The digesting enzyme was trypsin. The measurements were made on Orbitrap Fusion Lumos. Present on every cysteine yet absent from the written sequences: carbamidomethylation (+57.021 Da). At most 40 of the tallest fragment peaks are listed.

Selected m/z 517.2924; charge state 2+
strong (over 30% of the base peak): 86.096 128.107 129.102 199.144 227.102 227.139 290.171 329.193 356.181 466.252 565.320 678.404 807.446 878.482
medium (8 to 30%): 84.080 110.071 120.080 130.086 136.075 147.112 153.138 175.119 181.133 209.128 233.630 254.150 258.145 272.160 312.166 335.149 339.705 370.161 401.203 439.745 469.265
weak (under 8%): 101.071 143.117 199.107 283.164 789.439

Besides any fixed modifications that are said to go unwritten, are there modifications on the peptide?
Yes. Reportable: acetylation on the N-terminus.

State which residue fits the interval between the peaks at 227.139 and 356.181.
The gap comes to 129.042. The residue that fits is glutamate (E), residue mass 129.043.

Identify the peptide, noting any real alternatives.
(+42.01)-LAEIVHPGR [high]

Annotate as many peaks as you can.
807.446 y(7), 565.320 y(5), 128.107 a(1), 356.181 b(3), 466.252 y(4), 329.193 y(3), 227.139 b(2), 678.404 y(6), 199.144 a(2), 86.096 imm L/I, 878.482 y(8), 209.128 b(2)-H2O, 110.071 imm H, 175.119 y(1), 469.265 b(4), 339.705 y(6)²⁺, 439.745 y(8)²⁺, 312.166 y(3)-NH3, 233.630 y(4)²⁺, 283.164 y(5)²⁺, 789.439 y(7)-H2O